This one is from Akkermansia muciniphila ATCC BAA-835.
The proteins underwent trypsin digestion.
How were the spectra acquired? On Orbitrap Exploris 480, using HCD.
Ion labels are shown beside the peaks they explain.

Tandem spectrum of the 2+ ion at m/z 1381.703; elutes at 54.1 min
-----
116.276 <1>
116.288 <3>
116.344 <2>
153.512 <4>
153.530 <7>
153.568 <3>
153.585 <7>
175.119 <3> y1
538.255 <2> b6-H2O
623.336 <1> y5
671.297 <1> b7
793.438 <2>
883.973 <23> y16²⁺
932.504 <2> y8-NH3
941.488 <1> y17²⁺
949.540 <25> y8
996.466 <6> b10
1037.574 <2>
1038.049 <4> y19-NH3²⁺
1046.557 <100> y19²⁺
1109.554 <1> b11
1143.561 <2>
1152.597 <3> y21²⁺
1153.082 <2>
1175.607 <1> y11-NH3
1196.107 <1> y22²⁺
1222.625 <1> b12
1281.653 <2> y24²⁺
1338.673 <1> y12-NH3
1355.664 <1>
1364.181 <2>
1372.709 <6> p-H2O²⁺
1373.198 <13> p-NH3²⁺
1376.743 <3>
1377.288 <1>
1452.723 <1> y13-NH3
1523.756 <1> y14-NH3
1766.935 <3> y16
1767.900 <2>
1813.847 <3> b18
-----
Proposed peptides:
#1 SLGNSPDPLDLIANYGADGLRFGLMR	high
Calculated mass: 2761.3857 Da
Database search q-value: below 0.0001
Measured neutral mass: 2761.391 Da
Order not fixed by the main ion series: S1-L2, G3-N4, P6-D7, P8-L9, A13-D18, G19-R21, F22-M25